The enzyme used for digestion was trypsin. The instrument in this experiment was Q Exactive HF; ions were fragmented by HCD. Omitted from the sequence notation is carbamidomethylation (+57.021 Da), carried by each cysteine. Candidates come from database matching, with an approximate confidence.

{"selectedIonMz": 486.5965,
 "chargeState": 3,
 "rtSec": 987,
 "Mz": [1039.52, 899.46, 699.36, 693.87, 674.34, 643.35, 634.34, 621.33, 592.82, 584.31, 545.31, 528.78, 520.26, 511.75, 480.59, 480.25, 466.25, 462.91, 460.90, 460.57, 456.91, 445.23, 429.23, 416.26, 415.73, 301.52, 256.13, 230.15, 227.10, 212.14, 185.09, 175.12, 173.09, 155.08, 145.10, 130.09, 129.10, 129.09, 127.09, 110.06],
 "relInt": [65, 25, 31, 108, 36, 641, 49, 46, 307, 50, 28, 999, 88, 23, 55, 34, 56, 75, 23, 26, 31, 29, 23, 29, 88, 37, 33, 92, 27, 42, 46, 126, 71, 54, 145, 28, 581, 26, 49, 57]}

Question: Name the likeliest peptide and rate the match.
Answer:
* ATTKPEREEQLR: firm

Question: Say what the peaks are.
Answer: 145.10 = a2 | 155.08 = b2-18 | 173.09 = b2 | 175.12 = y1 | 212.14 = internal-TK-18 | 227.10 = internal-PE | 230.15 = internal-TK | 256.13 = b3-18 | 415.73 = y6^2+ | 416.26 = y3 | 429.23 = y10^3+ | 462.91 = y11^3+ | 480.25 = y7^2+ | 480.59 = parent-18^3+ | 520.26 = y8-17^2+ | 528.78 = y8^2+ | 545.31 = y4 | 584.31 = y9-17^2+ | 592.82 = y9^2+ | 634.34 = y10-18^2+ | 643.35 = y10^2+ | 674.34 = y5 | 693.87 = y11^2+ | 1039.52 = y8-17